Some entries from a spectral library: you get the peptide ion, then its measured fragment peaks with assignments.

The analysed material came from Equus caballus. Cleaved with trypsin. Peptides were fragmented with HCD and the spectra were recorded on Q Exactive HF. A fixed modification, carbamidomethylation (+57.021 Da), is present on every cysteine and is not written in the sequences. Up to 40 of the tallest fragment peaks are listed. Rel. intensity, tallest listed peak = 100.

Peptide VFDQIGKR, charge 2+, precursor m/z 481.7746
(101.071) 3 imm. Q
(120.081) 45 imm. F
(129.102) 3
(133.061) 2
(145.097) 2
(175.119) 16 y1
(219.149) 63 a2
(228.175) 12
(235.108) 2 internal FD-CO
(244.093) 5 internal DQ
(247.144) 18 b2
(263.103) 5 internal FD
(292.188) 4
(292.681) 5 y5-NH3^2+
(301.194) 4 y5^2+
(303.212) 2 y2
(343.209) 3 y3-NH3
(358.706) 10 y6^2+
(360.235) 27 y3
(362.171) 8 b3
(379.198) 3
(391.159) 5 internal FDQ
(423.733) 2
(424.228) 2
(432.166) 2
(432.240) 36 y7^2+
(473.322) 18 y4
(490.232) 4 b4
(510.181) 2
(572.284) 3
(583.370) 2
(584.349) 7 y5-NH3
(601.257) 2
(601.378) 29 y5
(698.393) 2 y6-H2O
(699.379) 7 y6-NH3
(716.405) 100 y6
(716.569) 2
(846.450) 4 y7-NH3
(863.473) 41 y7
Est. probability: 99%

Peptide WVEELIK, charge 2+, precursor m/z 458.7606
(120.081) 20
(129.102) 21 y1-H2O
(130.066) 14
(130.086) 19 y1-NH3
(132.081) 38
(147.113) 42 y1
(159.092) 96 imm. W
(160.076) 10
(170.060) 100
(186.128) 14
(187.086) 10
(199.180) 24 internal LI-CO
(213.138) 11
(227.175) 11 internal LI
(228.176) 46
(229.117) 10 internal VE
(241.134) 46
(258.160) 54 a2
(259.093) 14 internal EE
(260.197) 25 y2
(269.130) 14
(286.155) 7 b2
(333.191) 14
(354.168) 9 internal EEL-H2O
(358.161) 29 internal VEE
(372.177) 26 internal EEL
(373.280) 16 y3
(398.169) 10
(450.247) 30 precursor-NH3^2+
(471.245) 22 internal VEEL
(499.220) 8
(502.323) 18 y4
(527.210) 12
(577.263) 7
(613.356) 24 y5-H2O
(631.367) 63 y5
(640.298) 11
(690.345) 22
(730.435) 71 y6
(803.429) 9
Est. probability: 99%